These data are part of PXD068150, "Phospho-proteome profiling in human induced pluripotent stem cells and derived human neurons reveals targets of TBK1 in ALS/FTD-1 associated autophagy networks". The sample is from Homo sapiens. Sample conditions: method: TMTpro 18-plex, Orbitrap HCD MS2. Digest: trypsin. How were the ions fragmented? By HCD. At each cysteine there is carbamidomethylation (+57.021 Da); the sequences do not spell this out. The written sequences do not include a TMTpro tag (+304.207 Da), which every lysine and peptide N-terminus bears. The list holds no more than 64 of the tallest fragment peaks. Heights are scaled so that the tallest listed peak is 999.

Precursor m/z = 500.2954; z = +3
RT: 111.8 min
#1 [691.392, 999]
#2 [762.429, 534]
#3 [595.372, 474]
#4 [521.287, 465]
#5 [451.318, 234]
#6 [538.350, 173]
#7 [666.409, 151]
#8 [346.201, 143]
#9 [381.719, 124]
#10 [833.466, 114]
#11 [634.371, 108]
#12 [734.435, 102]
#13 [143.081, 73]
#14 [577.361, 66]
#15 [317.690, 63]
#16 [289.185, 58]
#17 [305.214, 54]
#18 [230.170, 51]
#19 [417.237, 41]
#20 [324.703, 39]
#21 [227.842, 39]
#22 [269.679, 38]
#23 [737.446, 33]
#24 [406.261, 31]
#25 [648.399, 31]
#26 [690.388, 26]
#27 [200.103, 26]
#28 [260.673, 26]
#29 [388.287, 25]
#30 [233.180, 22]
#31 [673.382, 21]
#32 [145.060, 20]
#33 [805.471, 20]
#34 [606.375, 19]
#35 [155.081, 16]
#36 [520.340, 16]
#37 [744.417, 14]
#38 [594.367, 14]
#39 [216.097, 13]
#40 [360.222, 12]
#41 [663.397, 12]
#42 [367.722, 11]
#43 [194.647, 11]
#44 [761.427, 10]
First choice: TDLGAAAGSK
Estimated confidence: almost certain
Could also be: none close
Elemental formula: C52[13C]14H113N13[15N]4O21
Theoretical neutral mass: 1497.8648 Da
Error: -0.3 ppm
Source protein: H/ACA ribonucleoprotein complex subunit 2 (NHP2, Q9NX24)
Location: 112-121
Precursor neutral mass: 1497.864 Da
Labelled peaks:
691.392  b(4)
762.429  b(5)
595.372  y(3)
521.287  b(2)
451.318  y(1)
538.350  y(2)
666.409  y(4)
833.466  b(6)
634.371  b(3)
734.435  a(5)
143.081  int AA
577.361  y(3)-H2O
289.185  y(3)-H2O^2
305.214  whole tag
324.703  y(4)-H2O^2
269.679  y(2)^2
737.446  y(5)
406.261  b(1)
648.399  y(4)-H2O
200.103  int GAA
260.673  y(2)-H2O^2
673.382  b(4)-H2O
145.060  int GS
805.471  a(6)
606.375  a(3)
520.340  y(2)-H2O
744.417  b(5)-H2O
216.097  int AGS
360.222  y(5)-H2O^2
663.397  a(4)